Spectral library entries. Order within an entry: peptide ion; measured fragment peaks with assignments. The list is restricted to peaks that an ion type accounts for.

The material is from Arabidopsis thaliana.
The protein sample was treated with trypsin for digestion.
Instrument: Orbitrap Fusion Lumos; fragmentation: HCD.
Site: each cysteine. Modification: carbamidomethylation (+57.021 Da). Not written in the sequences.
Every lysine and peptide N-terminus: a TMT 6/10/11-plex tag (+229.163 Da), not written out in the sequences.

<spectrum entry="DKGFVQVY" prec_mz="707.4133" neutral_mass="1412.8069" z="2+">
<mz>136.076 182.081 200.140 228.134 230.170 281.150 345.198 391.198 453.777 503.312 567.341 616.875 698.405 698.900 759.479 878.551 906.546 977.622 1005.615 1069.625 1133.672</mz>
<y>2 5 2 3 11 2 6 2 21 29 100 21 2 9 2 4 8 3 9 3 6</y>
<ion>"Y immonium" "y1+" "int(VQ-CO)" "int(VQ)" "intact tag" "y2+" "b1+" "y3-H2O+" "b4++" "b5++" "b6++" "b7++" "parent-H2O++" "parent-NH3++" "b3+" "a4+" "b4+" "a5+" "b5+" "y7+" "b6+"</ion>
</spectrum>
ID confidence: near certain

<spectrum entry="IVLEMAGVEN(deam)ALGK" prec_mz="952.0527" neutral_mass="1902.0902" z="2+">
<mz>230.170 315.260 343.255 376.276 414.328 433.298 442.324 546.382 555.408 617.419 656.455 684.451 732.447 787.490 815.491 843.479 861.489 886.528 943.047 943.550 960.557 1014.625 1017.579 1042.619 1088.617 1171.660 1219.655 1286.687 1348.693 1357.726 1461.781 1560.848 1561.857</mz>
<y>71 27 53 18 7 30 54 20 29 100 7 57 31 6 33 3 18 19 4 26 3 5 16 14 14 14 11 16 8 4 8 8 9</y>
<ion>"intact tag" "a1+" "b1+" "y1+" "a2+" "y2+" "b2+" "y3+" "b3+" "y4+" "a4+" "b4+" "y5+" "a5+" "b5+" "y6-H2O+" "y6+" "b6+" "parent-H2O++" "b7+" "y7+" "a8+" "y8+" "b8+" "y9+" "b9+" "y10+" "b10+" "y11+" "b11+" "y12+" "y13+" "y13+ iso1"</ion>
</spectrum>
ID confidence: near certain